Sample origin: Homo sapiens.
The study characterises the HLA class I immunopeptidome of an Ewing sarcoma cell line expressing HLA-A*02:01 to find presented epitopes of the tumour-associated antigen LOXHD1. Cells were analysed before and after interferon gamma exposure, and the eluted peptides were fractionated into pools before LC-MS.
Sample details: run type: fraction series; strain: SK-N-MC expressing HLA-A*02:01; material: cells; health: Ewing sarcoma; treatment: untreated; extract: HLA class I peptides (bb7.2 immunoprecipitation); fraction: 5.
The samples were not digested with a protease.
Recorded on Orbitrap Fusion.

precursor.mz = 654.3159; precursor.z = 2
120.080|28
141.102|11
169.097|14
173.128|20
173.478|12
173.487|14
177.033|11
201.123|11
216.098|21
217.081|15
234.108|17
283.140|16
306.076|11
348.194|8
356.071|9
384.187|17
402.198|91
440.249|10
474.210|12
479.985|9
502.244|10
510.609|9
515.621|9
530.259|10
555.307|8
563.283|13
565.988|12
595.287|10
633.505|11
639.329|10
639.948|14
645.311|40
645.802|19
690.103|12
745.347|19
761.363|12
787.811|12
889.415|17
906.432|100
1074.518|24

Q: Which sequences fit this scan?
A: SLFSQGSAQPANT (99%)

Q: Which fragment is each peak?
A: 120.080: imm. F, 141.102: internal PA-28, 169.097: internal PA, 173.128: a2, 201.123: b2, 216.098: y2-18, 217.081: y2-17, 234.108: y2, 283.140: internal PAN, 348.194: b3, 384.187: y4-18, 402.198: y4, 530.259: y5, 563.283: b5, 645.311: p-18^2, 645.802: p-17^2, 745.347: y8, 906.432: b9, 1074.518: b11

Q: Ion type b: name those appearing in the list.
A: b2, b3, b5, b9 and b11.

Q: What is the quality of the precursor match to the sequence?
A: With a calculated m/z of 654.3149, the error comes to +1.5 ppm.

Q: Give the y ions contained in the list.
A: y2, y4, y5 and y8.

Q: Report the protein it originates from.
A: Pumilio homolog 1 (PUM1, Q14671), residues 659 to 671.